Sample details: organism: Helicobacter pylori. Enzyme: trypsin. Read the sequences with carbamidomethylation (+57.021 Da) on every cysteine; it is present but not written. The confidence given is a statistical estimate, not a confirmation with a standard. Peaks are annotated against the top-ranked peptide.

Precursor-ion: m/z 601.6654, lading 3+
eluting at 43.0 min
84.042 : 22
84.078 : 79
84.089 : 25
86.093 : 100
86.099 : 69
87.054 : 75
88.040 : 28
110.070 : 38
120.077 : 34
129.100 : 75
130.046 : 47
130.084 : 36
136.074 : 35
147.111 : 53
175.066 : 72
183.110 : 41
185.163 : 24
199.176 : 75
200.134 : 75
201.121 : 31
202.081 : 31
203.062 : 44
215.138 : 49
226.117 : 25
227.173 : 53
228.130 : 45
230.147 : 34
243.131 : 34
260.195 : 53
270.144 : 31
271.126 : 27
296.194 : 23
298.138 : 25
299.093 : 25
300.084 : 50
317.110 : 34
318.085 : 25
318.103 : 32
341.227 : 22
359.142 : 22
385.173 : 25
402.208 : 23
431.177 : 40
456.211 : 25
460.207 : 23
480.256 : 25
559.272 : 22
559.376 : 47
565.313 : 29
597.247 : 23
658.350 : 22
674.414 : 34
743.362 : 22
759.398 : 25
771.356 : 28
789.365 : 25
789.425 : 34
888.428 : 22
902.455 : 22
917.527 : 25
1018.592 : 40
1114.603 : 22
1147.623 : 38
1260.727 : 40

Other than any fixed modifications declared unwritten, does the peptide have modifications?
Negative.

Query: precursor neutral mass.
1801.974 Da. Working: subtract the proton mass 1.00728 from the m/z, then multiply by 3.

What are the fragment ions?
- y_1 +K, 147.11
- y_2 +I, 260.20
- y_5 +SLV, 559.38
- y_6 +D, 674.41
- y_7 +D, 789.43
- y_8 +K, 917.53
- y_9 +T, 1018.59
- y_10 +E, 1147.62
- y_11 +L, 1260.73
- b_2 +DS, 203.06
- b_3 +N, 317.11
- y_1-H2O, 129.10
- y_1-NH3, 130.08
- y_10-H2O(2+), 565.31
- b_3-H2O, 299.09
- b_3-NH3, 300.08
- a_1, 88.04
- a_2, 175.07
- int DDSL, 431.18
- int TKDD, 460.21
- E-H2O immonium, 84.04
- K-NH3 immonium, 84.08
- L/I immonium, 86.10
- N immonium, 87.05

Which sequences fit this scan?
DSNIILETKDDSLVIK, probability 99%

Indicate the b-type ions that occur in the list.
b2 and b3.

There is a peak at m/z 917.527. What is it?
The ion at m/z 917.527 is y_8, corresponding to the last 8 residues (KDDSLVIK), charge 1+.